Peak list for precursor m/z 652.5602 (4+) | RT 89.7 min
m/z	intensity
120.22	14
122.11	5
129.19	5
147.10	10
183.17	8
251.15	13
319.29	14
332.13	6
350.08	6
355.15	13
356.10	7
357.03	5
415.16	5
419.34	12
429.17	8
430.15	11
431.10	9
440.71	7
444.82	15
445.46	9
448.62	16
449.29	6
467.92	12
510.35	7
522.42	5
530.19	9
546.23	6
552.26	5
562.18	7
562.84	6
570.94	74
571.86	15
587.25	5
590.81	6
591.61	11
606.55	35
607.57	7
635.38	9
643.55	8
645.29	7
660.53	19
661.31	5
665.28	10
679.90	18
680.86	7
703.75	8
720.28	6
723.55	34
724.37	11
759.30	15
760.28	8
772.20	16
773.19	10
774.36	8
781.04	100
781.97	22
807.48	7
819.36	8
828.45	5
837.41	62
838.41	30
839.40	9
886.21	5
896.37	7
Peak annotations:
120.22  imm F
251.15  b2+
415.16  y3-NH3+
419.34  b8++
467.92  b9++
522.42  y8++
546.23  y4+
552.26  b5+
570.94  y9++
606.55  y10++
645.29  y5+
665.28  b6+
679.90  y11++
723.55  y12++
759.30  y6+
760.28  y6+ isotope
781.04  y13++
819.36  b8-H2O+
837.41  b8+ or y14++
896.37  y7+
Peptide call: LHPM(ox)GIDGPIDSFAPFHNVNC(cam)PR (0.99)
PTMs: oxidation on M4 and carbamidomethylation on C21; Elemental formula: C115H171N33O33S2; Bonds covered: 15 of 22; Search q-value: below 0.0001; Source protein: Cleavage and polyadenylation specificity factor subunit 1 (Cpsf1, Q9EPU4); Position in protein: 961-983; Observed mass: 2606.212 Da; Order not shown by the fragments: L1-H2, P3-G5, D7-G8, N20-R23

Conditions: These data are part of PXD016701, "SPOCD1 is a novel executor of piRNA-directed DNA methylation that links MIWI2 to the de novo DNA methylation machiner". The sample originates from Mus musculus. Recorded for this sample: material: foetal testis; time: embryonic day 16.5; genotype: wild type; treatment: benzonase; extract: anti-HA immunoprecipitation. The proteins were cleaved with trypsin. Acquisition details: instrument Orbitrap Fusion Lumos, fragmentation HCD. MS2 resolution: low (0.5 m/z tolerance).